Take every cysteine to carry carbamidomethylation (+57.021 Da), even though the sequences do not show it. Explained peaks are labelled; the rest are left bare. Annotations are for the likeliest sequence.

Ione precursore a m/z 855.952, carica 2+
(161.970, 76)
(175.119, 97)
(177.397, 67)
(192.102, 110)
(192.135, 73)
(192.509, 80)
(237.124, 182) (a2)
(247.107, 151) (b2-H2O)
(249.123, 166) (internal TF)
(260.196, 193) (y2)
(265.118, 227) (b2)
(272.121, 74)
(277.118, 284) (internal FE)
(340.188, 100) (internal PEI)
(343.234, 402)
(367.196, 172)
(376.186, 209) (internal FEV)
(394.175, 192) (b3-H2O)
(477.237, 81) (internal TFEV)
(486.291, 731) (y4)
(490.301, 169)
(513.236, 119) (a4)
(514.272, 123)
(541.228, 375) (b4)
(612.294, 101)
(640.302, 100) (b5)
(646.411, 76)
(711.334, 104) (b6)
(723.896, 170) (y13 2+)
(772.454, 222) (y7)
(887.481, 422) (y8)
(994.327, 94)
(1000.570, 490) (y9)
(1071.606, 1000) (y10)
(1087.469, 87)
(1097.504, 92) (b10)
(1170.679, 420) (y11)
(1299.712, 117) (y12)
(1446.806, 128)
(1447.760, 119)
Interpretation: YTFEVALDASKPEIK (confidence 0.99)
Chemical formula: C79H123N17O25 | Calculated monoisotopic mass: 1709.8876 Da | Intensity explained: 75% | Bonds covered: 10 of 14 | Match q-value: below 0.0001 | Protein match: Large ribosomal subunit protein uL23 (rplW, O66433) | Protein positions: 29-43 | Organism: Aquifex aeolicus | Order not shown by the fragments: Y1-T2, A9-S10, P12-E13, I14-K15

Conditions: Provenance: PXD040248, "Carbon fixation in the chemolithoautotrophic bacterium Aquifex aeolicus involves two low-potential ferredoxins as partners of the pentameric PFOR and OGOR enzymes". The analysed material came from Aquifex aeolicus. The sample: strain: VF5; material: cells; medium: SME mineral medium with thiosulfate under H2/CO2; time: late exponential phase; extract: total protein extract (5% SDS), S-Trap digestion. Cleavage enzyme: trypsin. For these measurements the instrument was Q Exactive and fragmentation was done by HCD.